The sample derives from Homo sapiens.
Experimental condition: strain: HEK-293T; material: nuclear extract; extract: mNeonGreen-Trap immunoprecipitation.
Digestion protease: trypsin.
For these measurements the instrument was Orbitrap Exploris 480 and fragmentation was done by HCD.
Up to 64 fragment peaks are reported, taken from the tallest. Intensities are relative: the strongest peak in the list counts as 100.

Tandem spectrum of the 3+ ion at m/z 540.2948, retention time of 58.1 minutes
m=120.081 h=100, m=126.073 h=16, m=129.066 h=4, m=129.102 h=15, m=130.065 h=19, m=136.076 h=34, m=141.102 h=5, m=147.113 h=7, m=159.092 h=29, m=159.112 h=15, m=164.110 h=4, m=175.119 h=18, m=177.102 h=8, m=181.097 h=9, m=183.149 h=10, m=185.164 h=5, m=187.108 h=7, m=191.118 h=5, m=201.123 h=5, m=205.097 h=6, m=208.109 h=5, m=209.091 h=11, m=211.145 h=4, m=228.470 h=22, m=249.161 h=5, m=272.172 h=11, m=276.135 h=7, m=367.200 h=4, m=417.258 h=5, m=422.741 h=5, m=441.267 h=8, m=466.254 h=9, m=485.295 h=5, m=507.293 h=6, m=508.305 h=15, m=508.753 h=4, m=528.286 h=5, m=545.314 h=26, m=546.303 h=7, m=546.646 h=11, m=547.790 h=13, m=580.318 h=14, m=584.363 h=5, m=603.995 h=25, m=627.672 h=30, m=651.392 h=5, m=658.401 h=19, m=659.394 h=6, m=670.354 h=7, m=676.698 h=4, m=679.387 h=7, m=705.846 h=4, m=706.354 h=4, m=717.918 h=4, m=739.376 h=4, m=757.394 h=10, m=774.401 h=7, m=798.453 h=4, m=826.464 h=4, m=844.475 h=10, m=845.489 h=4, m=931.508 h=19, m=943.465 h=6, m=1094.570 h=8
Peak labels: y1 at 175.12, y3 at 417.26, y4 at 545.31, y5 at 658.40, y6 at 844.48, y6 2+ at 422.74, y7 at 931.51, y7 2+ at 466.25, y8 at 1094.57, y8 2+ at 547.79, y4-NH3 at 528.29, b2-H2O at 208.11, b2-NH3 at 209.09, b5-H2O at 507.29, b6-H2O at 670.35, b7-H2O at 757.39, b8-H2O at 943.47, Y immonium at 136.08, W immonium at 159.09
Hits:
1) QPSVIYSWIQNKR, probability 0.99
Modifications: none
Calculated mass: 1617.8627 Da
Matched intensity: 34%
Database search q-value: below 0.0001
Protein: Nucleoporin NDC1 (NDC1, Q9BTX1)
Residues: 514-526
Precursor neutral mass: 1617.863 Da
Order not shown by the fragments: Q1-I5, N11-K12